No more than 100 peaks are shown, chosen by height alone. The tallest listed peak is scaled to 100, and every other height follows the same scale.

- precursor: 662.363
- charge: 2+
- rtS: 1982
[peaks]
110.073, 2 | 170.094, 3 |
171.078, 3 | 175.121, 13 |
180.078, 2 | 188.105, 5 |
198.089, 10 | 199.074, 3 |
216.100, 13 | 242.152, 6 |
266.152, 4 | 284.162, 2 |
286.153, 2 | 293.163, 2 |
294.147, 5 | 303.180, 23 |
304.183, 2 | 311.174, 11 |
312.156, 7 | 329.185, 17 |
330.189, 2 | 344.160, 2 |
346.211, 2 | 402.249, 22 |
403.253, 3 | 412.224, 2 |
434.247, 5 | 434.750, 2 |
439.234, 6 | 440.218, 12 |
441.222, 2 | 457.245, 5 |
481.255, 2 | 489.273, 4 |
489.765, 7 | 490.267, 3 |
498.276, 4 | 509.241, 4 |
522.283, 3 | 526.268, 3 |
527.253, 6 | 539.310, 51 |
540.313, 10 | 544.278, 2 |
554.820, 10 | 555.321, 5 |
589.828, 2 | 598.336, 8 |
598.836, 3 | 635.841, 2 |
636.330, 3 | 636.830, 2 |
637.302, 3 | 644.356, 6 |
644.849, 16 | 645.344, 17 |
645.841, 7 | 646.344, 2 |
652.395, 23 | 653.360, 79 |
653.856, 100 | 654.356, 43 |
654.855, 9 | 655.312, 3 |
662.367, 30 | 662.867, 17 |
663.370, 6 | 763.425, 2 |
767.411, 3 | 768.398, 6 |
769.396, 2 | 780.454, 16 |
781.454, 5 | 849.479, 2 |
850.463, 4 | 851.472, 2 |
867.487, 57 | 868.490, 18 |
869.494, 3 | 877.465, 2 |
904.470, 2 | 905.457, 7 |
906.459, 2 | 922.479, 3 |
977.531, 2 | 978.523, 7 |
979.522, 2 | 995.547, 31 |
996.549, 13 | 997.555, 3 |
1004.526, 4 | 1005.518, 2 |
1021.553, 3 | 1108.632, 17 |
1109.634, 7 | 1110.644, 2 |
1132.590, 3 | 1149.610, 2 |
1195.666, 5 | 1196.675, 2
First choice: QSLQSQIHVQR (99%)
PTMs: none
Elemental formula: C55H94N20O18
Calculated mass: 1322.7055 Da
Intensity explained: 90%
Protein match: Fc receptor-like protein 2 (FCRL2, Q96LA5)
Residues: 189-199
Protein's organism: Homo sapiens
Order taken from the database: none
Fragment annotation:
175.121,y1
303.180,y2
402.249,y3
539.310,y4
652.395,y5
780.454,y6
867.487,y7
434.247,y7++
995.547,y8
498.276,y8++
1108.632,y9
554.820,y9++
1195.666,y10
598.336,y10++
216.100,b2
329.185,b3
457.245,b4
544.278,b5
922.479,b8
1021.553,b9
1149.610,b10
286.153,y2-NH3
522.283,y4-NH3
763.425,y6-NH3
849.479,y7-H2O
850.463,y7-NH3
977.531,y8-H2O
978.523,y8-NH3
489.273,y8-H2O++
489.765,y8-NH3++
589.828,y10-NH3++
198.089,b2-H2O
199.074,b2-NH3
311.174,b3-H2O
312.156,b3-NH3
439.234,b4-H2O
440.218,b4-NH3
526.268,b5-H2O
527.253,b5-NH3
655.312,b6-NH3
767.411,b7-H2O
768.398,b7-NH3
904.470,b8-H2O
905.457,b8-NH3
1004.526,b9-NH3
1132.590,b10-NH3
188.105,a2
653.360,prec-H2O++
653.856,prec-NH3++
662.367,prec++
242.152,internal-LQ
344.160,internal-QSQ
110.073,imm(H)
304.183,y2 13C
330.189,b3 13C
403.253,y3 13C
434.750,y7++ 13C
441.222,b4-NH3 13C
490.267,y8-NH3++ 13C
540.313,y4 13C
555.321,y9++ 13C
598.836,y10++ 13C
654.356,prec-NH3++ 13C
654.855,prec-NH3++ 13C2
662.867,prec++ 13C
663.370,prec++ 13C2
769.396,b7-NH3 13C
781.454,y6 13C
851.472,y7-NH3 13C
868.490,y7 13C
869.494,y7 13C2
906.459,b8-NH3 13C
979.522,y8-NH3 13C
996.549,y8 13C
997.555,y8 13C2
1109.634,y9 13C
1110.644,y9 13C2
1196.675,y10 13C

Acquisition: Sample source (organism): Homo sapiens. Digestion was done with trypsin. Fragmentation type: HCD.